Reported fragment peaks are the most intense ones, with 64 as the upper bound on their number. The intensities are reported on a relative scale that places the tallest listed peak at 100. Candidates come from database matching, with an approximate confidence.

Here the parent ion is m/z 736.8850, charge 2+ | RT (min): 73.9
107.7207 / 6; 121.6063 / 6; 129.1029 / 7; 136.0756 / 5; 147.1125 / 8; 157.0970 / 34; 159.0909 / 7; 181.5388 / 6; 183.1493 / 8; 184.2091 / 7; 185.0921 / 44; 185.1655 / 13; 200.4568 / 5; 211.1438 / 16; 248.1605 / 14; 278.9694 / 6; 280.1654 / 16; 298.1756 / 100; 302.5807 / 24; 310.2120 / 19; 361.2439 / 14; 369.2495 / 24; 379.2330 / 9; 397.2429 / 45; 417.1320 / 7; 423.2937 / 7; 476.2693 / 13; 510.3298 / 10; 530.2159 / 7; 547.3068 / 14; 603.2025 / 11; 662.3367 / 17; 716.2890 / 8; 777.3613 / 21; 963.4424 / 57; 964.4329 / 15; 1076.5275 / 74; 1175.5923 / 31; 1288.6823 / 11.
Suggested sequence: SPLVIWDDADLTK (very strong)
Matched intensity: 83% | Bond coverage: 11 of 12 | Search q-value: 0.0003 | Precursor neutral mass: 1471.755 Da | Residues whose order the peaks leave open: S1-P2
Fragment annotation:
129.1029: y1-H2O
147.1125: y1
157.0970: a2
159.0909: immonium W
183.1493: internal-PL-CO
185.0921: b2
211.1438: internal-PL
248.1605: y2
280.1654: b3-H2O
298.1756: b3
310.2120: internal-PLV
361.2439: y3
369.2495: a4
379.2330: b4-H2O
397.2429: b4
423.2937: internal-PLVI
476.2693: y4
510.3298: b5
547.3068: y5
662.3367: y6
777.3613: y7
963.4424: y8
1076.5275: y9
1175.5923: y10
1288.6823: y11

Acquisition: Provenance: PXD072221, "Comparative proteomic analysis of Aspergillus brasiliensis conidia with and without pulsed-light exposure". Species of origin: Aspergillus brasiliensis CBS 101740. Experimental condition: strain: CBS 101740; material: conidia; treatment: untreated control; dose: 0 J/cm2. For digestion, trypsin was used. For these measurements the instrument was Q Exactive HF.